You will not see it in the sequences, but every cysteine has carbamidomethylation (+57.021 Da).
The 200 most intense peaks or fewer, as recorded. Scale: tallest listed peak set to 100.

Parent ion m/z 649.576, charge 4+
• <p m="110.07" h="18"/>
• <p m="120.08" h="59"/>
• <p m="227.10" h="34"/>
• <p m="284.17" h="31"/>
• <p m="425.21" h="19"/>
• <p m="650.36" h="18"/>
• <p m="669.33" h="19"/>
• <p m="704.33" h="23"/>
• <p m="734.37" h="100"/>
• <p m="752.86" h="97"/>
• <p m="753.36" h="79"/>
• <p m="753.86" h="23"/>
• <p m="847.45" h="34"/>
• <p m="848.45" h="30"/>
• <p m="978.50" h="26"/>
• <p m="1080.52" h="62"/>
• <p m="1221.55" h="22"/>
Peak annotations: {"110.07": "imm(H)", "120.08": "imm(F)", "227.10": "int PE", "284.17": "y2+", "425.21": "int PPET", "704.33": "y11++", "734.37": "b6+", "752.86": "y12++", "753.36": "y12++ iso1", "753.86": "y12++ iso2", "847.45": "b7+", "848.45": "b7+ iso1", "978.50": "b8+", "1080.52": "y8+"}
Putative IDs:
1. KAEEYLIMLPPETPFFEFEHK (confidence 0.90)
Mods: none
Calculated mass: 2594.2767 Da
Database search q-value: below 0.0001
Neutral mass: 2594.275 Da
Order taken from the database: K1-L6, P11-T13, P14-E19, H20-K21

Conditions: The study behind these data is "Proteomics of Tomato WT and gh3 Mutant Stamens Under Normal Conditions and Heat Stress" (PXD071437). The sample is from Solanum lycopersicum. Sample details: strain: Micro-Tom; material: stamens from 10 mm floral buds. Digestion: trypsin. Instrument for these spectra: Q Exactive.